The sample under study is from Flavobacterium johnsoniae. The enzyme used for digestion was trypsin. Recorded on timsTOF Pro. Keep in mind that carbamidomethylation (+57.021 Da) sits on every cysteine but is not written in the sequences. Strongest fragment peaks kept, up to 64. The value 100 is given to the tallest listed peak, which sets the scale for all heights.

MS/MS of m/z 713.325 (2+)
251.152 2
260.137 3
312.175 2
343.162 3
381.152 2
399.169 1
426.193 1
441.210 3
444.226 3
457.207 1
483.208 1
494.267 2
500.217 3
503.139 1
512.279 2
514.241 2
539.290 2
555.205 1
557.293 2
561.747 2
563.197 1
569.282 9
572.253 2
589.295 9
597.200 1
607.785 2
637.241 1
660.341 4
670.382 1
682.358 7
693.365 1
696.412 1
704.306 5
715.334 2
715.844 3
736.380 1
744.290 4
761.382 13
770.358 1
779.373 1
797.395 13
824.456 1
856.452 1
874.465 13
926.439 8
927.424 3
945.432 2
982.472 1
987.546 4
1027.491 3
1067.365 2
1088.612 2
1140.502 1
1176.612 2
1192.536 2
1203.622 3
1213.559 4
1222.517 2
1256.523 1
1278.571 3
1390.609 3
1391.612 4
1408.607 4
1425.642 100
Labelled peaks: 312.175 (y2), 381.152 (b3-H2O), 399.169 (b3), 500.217 (b4), 514.241 (y8^2), 569.282 (y4), 682.358 (y5), 744.290 (b6), 779.373 (y6-H2O), 797.395 (y6), 926.439 (y7), 1027.491 (y8), 1213.559 (y9), 1425.642 (precursor)
Interpretation: [Gln->pyro-Glu]-QTWTEDLQEHR 99%
Modified residues: cyclisation to pyroglutamate on the N-terminus
Elemental formula: C61H88N18O22
Theoretical neutral mass: 1424.6321 Da
Matched intensity: 54%
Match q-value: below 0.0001
Protein match: Ferrichrome-iron receptor (BKM63_15575, A0A1J7CN82)
Location: 322-332
Protein's organism: Flavobacterium johnsoniae
Measured neutral mass: 1424.635 Da
Residues the ladder does not order: Q1-T2, Q8-E9, H10-R11